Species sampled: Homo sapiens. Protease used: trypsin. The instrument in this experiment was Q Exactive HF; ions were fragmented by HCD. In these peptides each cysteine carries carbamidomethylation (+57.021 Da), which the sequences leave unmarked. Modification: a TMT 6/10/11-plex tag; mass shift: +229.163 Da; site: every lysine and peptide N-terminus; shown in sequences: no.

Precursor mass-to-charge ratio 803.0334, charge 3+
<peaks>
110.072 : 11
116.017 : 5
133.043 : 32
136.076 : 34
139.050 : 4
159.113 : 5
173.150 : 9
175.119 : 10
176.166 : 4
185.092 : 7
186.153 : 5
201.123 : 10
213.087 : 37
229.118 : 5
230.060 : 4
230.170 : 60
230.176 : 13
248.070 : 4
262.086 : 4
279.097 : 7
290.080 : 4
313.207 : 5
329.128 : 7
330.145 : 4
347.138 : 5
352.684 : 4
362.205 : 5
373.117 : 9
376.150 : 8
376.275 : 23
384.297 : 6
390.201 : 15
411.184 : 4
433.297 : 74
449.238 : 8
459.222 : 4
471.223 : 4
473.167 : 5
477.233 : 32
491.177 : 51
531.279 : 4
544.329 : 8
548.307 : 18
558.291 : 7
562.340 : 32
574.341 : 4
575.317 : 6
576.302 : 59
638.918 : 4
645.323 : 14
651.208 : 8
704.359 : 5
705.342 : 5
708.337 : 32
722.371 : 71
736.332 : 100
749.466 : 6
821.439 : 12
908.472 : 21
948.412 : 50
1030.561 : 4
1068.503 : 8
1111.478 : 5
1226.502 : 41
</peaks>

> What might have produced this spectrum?
CSVCPDYDLCSVCEGK
How sure: almost certain

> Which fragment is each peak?
133.043 immonium C(cam)
136.076 immonium Y
185.092 internal PD-CO
201.123 internal DL-CO
213.087 internal PD
229.118 internal DL
230.060 internal CS-H2O
230.170 tag ion
248.070 internal CS
262.086 internal CE-CO
279.097 internal DY
290.080 internal CE
329.128 internal SVC-H2O
347.138 internal SVC
352.684 y4-H2O++
362.205 a1+
373.117 internal CPD
376.150 internal PDY
376.275 y1+
390.201 b1+
433.297 y2+
449.238 a2+
459.222 b2-H2O+
477.233 b2+
491.177 internal PDYD
544.329 y3-H2O+
548.307 a3+
558.291 b3-H2O+
562.340 y3+
576.302 b3+
704.359 y4-H2O+
705.342 y4-NH3+
708.337 a4+
722.371 y4+
736.332 b4+
821.439 y5+
908.472 y6+
948.412 b6+
1068.503 y7+
1111.478 b7+
1226.502 b8+

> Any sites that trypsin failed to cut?
Zero missed sites.

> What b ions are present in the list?
b1, b2, b3, b4, b6, b7 and b8.

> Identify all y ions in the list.
y1, y2, y3, y4, y5, y6 and y7.